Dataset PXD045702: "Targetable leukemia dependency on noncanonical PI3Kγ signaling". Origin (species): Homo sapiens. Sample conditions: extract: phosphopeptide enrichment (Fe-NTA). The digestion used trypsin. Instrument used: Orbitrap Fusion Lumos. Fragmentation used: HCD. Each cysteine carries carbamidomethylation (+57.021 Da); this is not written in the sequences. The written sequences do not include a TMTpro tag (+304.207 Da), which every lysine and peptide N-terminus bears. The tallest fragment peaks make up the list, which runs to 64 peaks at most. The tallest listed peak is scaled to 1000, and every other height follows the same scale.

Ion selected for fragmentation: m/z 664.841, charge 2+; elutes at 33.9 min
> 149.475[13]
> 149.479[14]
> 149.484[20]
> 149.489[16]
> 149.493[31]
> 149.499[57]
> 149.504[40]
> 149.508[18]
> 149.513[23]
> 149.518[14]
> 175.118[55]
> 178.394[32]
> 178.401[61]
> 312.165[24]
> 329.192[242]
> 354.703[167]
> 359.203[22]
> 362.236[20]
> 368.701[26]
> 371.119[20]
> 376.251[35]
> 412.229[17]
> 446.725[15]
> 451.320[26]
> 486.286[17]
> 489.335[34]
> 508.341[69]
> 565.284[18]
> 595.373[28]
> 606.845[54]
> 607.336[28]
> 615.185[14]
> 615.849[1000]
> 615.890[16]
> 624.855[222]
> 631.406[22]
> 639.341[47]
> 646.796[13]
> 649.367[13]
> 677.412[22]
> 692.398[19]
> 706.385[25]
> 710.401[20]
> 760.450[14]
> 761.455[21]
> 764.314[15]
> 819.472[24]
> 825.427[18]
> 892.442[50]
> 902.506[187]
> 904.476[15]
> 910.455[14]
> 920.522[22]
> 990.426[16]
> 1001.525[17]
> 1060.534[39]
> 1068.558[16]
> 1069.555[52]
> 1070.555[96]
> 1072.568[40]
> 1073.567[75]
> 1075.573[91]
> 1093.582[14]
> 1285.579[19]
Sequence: AICGLT(ph)PGR (firm, 99%)
Elemental formula: C47[13C]7H95N14[15N]2O18PS | Monoisotopic mass: 1327.6644 Da | Matched intensity: 47% | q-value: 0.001 | Protein's organism: Homo sapiens | Order not shown by the fragments: P7-G8
Explained peaks: 175.118 [y1], 312.165 [y3-NH3], 329.192 [y3], 376.251 [b1], 412.229 [y4-H3PO4], 489.335 [b2], 615.849 [precursor-H3PO4 2+], 649.367 [b3], 706.385 [b4], 819.472 [b5], 902.506 [b6-H3PO4]